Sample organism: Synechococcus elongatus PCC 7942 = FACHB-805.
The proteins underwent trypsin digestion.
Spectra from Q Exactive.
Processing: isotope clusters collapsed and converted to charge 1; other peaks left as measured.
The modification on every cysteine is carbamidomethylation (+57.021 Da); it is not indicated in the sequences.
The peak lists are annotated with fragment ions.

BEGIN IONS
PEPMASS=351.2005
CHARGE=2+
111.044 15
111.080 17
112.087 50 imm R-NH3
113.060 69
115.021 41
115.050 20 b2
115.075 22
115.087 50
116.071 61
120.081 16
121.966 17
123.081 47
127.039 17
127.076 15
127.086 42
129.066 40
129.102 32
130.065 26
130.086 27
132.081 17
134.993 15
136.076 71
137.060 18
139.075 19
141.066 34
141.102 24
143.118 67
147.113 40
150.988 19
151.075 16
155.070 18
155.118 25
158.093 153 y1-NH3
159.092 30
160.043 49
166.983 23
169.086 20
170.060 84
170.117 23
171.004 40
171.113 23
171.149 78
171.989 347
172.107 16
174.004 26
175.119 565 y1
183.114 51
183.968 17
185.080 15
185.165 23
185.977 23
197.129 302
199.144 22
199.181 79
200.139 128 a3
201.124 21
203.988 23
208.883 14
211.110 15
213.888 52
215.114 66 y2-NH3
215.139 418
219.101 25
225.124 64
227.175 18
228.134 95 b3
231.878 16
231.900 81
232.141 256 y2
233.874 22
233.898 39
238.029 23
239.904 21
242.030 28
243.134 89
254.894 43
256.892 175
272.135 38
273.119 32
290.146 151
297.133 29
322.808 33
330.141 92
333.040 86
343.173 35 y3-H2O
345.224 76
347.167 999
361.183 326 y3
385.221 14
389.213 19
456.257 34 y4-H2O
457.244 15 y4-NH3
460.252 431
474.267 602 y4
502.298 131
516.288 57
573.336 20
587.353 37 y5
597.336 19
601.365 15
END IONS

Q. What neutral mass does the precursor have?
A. That works out to 700.386 Da: (m/z − 1.00728) × 2.

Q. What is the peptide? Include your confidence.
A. GGLLEGR
Chance of being right: 95%

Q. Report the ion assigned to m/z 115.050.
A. Identity of m/z 115.050: b2 - the first 2 residues (GG), charge 1+.

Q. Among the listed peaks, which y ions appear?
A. y1, y2, y3, y4 and y5.

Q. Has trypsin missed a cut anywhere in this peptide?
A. Missed cleavages: none.